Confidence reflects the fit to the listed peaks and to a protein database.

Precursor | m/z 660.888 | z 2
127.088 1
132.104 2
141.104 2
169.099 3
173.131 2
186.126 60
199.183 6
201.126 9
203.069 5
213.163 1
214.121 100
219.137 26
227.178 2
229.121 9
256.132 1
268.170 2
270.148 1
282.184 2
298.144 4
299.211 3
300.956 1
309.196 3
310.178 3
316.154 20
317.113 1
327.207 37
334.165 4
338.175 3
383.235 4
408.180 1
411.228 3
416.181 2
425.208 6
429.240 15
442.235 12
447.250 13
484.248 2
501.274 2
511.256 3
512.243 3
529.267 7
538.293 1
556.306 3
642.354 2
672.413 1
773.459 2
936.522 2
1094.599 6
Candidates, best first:
1) IIGTYTLIEAAR 55%
2) something else 45%
Neutral mass: 1319.761 Da
Fragment matches: a2 199.183, b2 227.178, y6 672.413, y7 773.459, y8 936.522, y10 1094.599

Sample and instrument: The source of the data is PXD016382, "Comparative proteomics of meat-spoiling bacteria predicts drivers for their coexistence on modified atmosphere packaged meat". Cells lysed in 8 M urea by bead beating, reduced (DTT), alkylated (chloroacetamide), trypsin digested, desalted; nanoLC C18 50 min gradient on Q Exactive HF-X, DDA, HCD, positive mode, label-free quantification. Experimental condition: material: bacterial cells; medium: meat simulation medium; time: exponential growth phase. Proteolysis was carried out with trypsin. The peptide ions were fragmented by HCD; the mass spectrometer was Q Exactive HF-X.